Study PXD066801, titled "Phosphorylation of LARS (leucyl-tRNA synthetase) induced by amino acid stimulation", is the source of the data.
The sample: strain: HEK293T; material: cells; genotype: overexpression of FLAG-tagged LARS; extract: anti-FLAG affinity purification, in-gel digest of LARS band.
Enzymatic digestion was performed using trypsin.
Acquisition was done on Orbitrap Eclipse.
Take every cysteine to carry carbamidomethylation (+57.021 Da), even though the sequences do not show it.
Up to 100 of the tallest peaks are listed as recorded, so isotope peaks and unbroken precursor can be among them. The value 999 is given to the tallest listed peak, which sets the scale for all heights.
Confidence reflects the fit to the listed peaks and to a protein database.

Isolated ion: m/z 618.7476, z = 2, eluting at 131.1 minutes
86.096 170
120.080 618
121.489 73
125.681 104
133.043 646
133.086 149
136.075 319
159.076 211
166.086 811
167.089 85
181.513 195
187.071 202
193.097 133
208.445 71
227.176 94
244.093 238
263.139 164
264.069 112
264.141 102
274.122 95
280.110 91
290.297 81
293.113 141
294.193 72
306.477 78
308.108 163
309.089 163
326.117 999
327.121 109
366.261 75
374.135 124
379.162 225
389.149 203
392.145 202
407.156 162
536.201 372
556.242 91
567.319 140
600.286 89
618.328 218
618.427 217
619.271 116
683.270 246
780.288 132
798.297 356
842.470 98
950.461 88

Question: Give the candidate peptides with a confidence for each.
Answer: DAGYEFDICF
Confidence in the match: very strong, 99%

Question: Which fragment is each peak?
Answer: {"86.096": "immonium L/I", "120.080": "immonium F", "133.043": "immonium C(cam)", "136.075": "immonium Y", "159.076": "a2", "166.086": "y1", "167.089": "y1 13C", "187.071": "b2", "244.093": "b3", "274.122": "internal IC", "293.113": "internal YE", "308.108": "y2-H2O", "326.117": "y2", "327.121": "y2 13C", "374.135": "internal EFD-H2O", "379.162": "a4", "389.149": "b4-H2O", "392.145": "internal EFD", "407.156": "b4", "536.201": "b5", "683.270": "b6", "780.288": "b7-H2O", "798.297": "b7"}

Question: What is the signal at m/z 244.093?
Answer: The signal at m/z 244.093 is annotated b3: the first 3 residues (DAG), charge 1+.

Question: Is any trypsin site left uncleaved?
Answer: No missed sites.

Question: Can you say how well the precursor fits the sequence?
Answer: The calculated value is m/z 618.7475, and the resulting error is +0.1 ppm.